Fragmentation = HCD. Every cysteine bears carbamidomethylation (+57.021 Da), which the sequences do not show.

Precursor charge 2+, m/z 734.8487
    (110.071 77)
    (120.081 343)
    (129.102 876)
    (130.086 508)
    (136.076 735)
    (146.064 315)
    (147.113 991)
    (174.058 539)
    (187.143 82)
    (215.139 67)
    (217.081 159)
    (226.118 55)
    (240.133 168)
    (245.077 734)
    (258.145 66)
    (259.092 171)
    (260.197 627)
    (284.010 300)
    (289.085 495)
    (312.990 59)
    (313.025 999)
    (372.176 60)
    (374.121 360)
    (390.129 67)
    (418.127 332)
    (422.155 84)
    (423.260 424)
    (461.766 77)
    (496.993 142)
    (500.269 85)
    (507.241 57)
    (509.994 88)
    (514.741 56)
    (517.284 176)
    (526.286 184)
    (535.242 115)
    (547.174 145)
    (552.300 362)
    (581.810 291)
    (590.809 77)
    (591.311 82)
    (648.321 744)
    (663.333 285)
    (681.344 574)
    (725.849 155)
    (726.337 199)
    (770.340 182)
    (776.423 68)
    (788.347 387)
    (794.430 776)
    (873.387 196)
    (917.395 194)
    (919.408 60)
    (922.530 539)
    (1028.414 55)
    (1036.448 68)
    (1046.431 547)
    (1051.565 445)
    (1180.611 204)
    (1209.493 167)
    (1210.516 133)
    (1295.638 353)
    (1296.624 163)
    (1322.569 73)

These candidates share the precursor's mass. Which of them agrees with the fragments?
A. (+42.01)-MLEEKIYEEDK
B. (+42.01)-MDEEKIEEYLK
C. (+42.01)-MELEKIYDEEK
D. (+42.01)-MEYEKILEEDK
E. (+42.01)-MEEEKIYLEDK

The answer is (+42.01)-MDEEKIEEYLK, option B. How many b and y ions match? 5 for A, 23 for B, 5 for C, 5 for D and 5 for E.

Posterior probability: 99%
Interpreted peaks:
129.102 y1-H2O
130.086 y1-NH3
136.076 imm Y
146.064 a1
147.113 y1
174.058 b1
217.081 int. DE-CO
240.133 int. EK-H2O
245.077 int. DE
258.145 int. EK
259.092 int. EE
260.197 y2
289.085 b2
372.176 int. IEE
374.121 int. DEE
390.129 a3
418.127 b3
422.155 int. EEY
423.260 y3
461.766 y7++
500.269 int. EEKI
517.284 y8-H2O++
526.286 y8++
535.242 int. IEEY
547.174 b4
552.300 y4
590.809 y9++
591.311 y9++ isotope
648.321 y10++
663.333 y5-H2O
681.344 y5
725.849 parent-H2O++
726.337 parent-NH3++
770.340 b6-H2O
776.423 y6-H2O
788.347 b6
794.430 y6
917.395 b7
922.530 y7
1028.414 b8-H2O
1046.431 b8
1051.565 y8
1180.611 y9
1209.493 b9
1295.638 y10
1322.569 b10